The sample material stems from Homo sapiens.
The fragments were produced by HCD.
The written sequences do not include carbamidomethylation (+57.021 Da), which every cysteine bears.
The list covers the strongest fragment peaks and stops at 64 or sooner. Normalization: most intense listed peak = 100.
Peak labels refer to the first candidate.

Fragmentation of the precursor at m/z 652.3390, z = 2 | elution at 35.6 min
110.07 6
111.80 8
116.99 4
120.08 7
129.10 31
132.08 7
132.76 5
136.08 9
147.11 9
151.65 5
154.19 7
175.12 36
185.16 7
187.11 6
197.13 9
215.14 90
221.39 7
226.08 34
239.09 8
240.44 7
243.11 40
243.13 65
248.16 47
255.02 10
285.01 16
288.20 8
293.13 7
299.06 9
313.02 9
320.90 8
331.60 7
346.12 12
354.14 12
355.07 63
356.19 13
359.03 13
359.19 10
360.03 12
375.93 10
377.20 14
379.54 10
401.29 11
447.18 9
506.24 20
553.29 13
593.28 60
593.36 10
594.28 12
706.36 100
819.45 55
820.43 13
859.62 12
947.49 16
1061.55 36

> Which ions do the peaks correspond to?
147.11 y1 +K | 248.16 y2 +T | 377.20 y3 +E | 506.24 y4 +E | 593.28 y5 +S | 706.36 y6 +L | 819.45 y7 +L | 947.49 y8 +Q | 1061.55 y9 +N | 243.13 b2 +LE | 129.10 y1-H2O | 359.19 y3-H2O | 215.14 a2 | 243.11 int(NQ) | 346.12 int(SEE) | 356.19 int(NQL)

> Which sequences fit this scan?
1. LENQLLSEETK, confident

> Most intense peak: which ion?
The annotation at m/z 706.36 is y6, which stands for the last 6 residues (LSEETK), charge 1+.